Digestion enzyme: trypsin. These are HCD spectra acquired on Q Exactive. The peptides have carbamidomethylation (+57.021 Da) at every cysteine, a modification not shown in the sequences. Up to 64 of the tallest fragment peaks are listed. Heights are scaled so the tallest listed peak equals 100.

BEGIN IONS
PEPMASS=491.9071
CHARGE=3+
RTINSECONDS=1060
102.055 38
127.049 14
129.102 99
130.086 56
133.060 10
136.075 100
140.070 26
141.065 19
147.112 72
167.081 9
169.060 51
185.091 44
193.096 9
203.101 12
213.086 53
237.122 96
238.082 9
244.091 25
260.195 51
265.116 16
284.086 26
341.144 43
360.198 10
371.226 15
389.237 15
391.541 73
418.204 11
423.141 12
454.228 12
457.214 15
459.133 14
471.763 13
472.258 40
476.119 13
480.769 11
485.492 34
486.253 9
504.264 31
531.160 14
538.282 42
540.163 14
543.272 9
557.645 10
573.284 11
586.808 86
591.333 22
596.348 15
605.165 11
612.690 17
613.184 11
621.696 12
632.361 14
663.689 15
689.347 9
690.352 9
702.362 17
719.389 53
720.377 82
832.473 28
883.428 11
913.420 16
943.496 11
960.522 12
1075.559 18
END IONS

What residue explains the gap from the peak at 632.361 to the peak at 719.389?
Subtraction gives 87.028, which matches the residue mass of serine (S) (87.032).

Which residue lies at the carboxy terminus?
Lysine, i.e. K.

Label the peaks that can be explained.
m/z 147.112: y1 +K
m/z 260.195: y2 +L
m/z 389.237: y3 +E
m/z 504.264: y4 +D
m/z 632.361: y5 +K
m/z 719.389: y6 +S
m/z 360.198: y6^2
m/z 832.473: y7 +L
m/z 960.522: y8 +Q
m/z 480.769: y8^2
m/z 1075.559: y9 +D
m/z 538.282: y9^2
m/z 586.808: y10^2 +P
m/z 391.541: y10^3
m/z 129.102: y1-H2O
m/z 130.086: y1-NH3
m/z 371.226: y3-H2O
m/z 486.253: y4-H2O
m/z 702.362: y6-NH3
m/z 943.496: y8-NH3
m/z 471.763: y8-H2O^2
m/z 472.258: y8-NH3^2
m/z 169.060: b2-H2O
m/z 284.086: b3-H2O
m/z 102.055: a1
m/z 185.091: internal DP-CO
m/z 213.086: internal DP
m/z 244.091: internal DQ
m/z 341.144: internal PDQ
m/z 454.228: internal PDQL

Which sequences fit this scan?
EGDPDQLSKDELK
Match confidence: 99%